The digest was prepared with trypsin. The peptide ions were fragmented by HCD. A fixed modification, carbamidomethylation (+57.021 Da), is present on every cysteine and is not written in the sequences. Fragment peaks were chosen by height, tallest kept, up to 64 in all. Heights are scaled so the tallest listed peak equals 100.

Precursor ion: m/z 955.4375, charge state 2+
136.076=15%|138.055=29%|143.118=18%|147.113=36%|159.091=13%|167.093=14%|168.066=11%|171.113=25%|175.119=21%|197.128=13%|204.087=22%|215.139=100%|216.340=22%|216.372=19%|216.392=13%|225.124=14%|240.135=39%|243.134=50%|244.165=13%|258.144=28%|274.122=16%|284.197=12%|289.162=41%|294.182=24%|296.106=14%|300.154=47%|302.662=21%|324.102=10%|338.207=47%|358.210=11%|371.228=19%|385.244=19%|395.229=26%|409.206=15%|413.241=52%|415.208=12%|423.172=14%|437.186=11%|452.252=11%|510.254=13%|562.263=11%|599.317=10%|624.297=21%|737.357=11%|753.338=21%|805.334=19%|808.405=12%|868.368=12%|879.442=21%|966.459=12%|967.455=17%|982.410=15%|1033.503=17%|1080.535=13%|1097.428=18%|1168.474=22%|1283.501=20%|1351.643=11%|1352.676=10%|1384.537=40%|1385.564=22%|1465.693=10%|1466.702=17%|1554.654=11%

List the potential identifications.
EILGITDADNDENTDFK - 99%

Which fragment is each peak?
143.12 -> int LG-CO, 147.11 -> y1, 171.11 -> int LG, 215.14 -> a2, 225.12 -> b2-H2O, 243.13 -> b2, 284.20 -> int ILG, 294.18 -> y2, 338.21 -> b3-H2O, 385.24 -> a4, 395.23 -> b4-H2O, 409.21 -> y3, 413.24 -> b4, 510.25 -> y4, 624.30 -> y5, 753.34 -> y6, 868.37 -> y7, 982.41 -> y8, 1097.43 -> y9, 1168.47 -> y10, 1283.50 -> y11, 1384.54 -> y12, 1554.65 -> y14

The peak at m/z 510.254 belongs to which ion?
The peak at m/z 510.254 is the ion y4, which here means the last 4 residues (TDFK), charge 1+.